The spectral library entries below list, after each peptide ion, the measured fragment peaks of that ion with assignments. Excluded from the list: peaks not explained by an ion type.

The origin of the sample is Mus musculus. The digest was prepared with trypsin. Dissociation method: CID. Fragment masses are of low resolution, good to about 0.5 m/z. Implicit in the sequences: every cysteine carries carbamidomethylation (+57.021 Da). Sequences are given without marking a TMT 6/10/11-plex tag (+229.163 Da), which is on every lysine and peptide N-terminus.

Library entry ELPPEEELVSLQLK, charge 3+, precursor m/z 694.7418
376.2 (50) "y1"
377.2 (6) "y1 13C"
489.3 (30) "y2"
490.3 (5) "y2 13C"
527.3 (5) "b7²⁺"
583.8 (22) "b8²⁺"
617.3 (30) "y3"
618.3 (4) "y3 13C"
633.3 (40) "b9²⁺"
667.8 (36) "b10-H2O²⁺"
676.9 (26) "b10²⁺"
724.3 (83) "b11-H2O²⁺"
733.4 (14) "b11²⁺"
817.3 (9) "y5"
818.3 (4) "y5 13C"
854.0 (100) "b13²⁺"
1166.5 (2) "b8"
1265.5 (4) "b9"
Confidence in the match: secure